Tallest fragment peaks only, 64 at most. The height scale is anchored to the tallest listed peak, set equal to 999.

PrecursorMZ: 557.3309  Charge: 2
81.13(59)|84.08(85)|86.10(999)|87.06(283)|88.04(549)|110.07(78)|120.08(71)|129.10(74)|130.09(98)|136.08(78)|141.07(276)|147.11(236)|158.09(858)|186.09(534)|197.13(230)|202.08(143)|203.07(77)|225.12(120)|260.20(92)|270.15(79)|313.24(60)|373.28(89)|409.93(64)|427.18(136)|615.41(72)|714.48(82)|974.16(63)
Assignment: NADVVELLLK - 99%
Chemical formula: C50H88N12O16 | Precursor error: +2.8 ppm | Intensity explained: 73% | Observed mass: 1112.647 Da
Peaks accounted for:
- immonium K-NH3, 84.08
- immonium L/I, 86.10
- a1, 87.06
- immonium D, 88.04
- y1-H2O, 129.10
- y1-NH3, 130.09
- y1, 147.11
- a2, 158.09
- b2, 186.09
- y2, 260.20
- y3, 373.28
- y5, 615.41
- y6, 714.48

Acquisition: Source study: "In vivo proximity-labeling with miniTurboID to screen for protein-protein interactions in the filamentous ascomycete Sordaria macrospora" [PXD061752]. The biological source of the sample is Sordaria macrospora. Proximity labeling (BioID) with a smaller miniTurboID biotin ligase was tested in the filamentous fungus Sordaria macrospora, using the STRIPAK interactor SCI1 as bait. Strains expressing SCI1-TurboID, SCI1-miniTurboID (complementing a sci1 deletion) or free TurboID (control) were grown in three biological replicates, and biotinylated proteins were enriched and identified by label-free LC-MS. Mycelium grown 3 days in BMM, biotin pulse; lysis, Strep-Tactin affinity capture of biotinylated proteins, SDS-PAGE, in-gel trypsin digestion, C18 StageTips; nanoLC C18 on Q Exactive HF, data-dependent top10 HCD; MaxQuant LFQ. Sample details: material: mycelium, biotin affinity-enriched proteins; medium: Biomalt maize medium. Digestion was done with trypsin. Instrument = Q Exactive HF. Multiply charged fragments may be listed at their singly charged m/z, since the data were charge-deconvoluted.